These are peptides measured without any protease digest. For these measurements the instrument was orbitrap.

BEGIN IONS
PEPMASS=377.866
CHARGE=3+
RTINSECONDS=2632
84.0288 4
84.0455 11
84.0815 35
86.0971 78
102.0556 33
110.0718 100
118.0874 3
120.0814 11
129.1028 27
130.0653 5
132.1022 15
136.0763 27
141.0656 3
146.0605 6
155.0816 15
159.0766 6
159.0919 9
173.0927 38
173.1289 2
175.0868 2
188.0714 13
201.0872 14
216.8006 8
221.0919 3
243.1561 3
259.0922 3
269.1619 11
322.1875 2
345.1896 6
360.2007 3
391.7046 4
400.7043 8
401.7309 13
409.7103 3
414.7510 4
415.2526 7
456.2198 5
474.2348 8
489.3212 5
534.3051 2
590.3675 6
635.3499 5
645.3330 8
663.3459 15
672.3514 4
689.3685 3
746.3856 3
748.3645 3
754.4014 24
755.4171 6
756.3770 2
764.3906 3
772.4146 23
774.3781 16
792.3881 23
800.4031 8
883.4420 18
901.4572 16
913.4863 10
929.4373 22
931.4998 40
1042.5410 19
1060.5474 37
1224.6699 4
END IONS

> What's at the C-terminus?
L/I, leucine or isoleucine.

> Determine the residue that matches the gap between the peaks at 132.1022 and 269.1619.
Gap of 137.0597 observed, consistent with residue mass 137.0589 for histidine (H).

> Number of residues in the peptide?
Residues: 9.

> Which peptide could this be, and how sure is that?
AEEIRYTHI
How sure: high

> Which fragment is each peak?
  110.0718 imm(H)
  86.0971 imm(L/I)
  931.4998 y(7)
  173.0927 a(2)
  1060.5474 y(8)
  102.0556 imm(E)
  136.0763 imm(Y)
  1042.5410 y(8)-H2O
  132.1022 y(1)
  201.0872 b(2)
  401.7309 y(6)^2
  269.1619 y(2)
  84.0455 imm(E-H2O)
  913.4863 y(7)-H2O
  345.1896 y(5)^2
  672.3514 y(5)-NH3
  259.0922 internal EE
  689.3685 y(5)
  534.3051 internal IRYT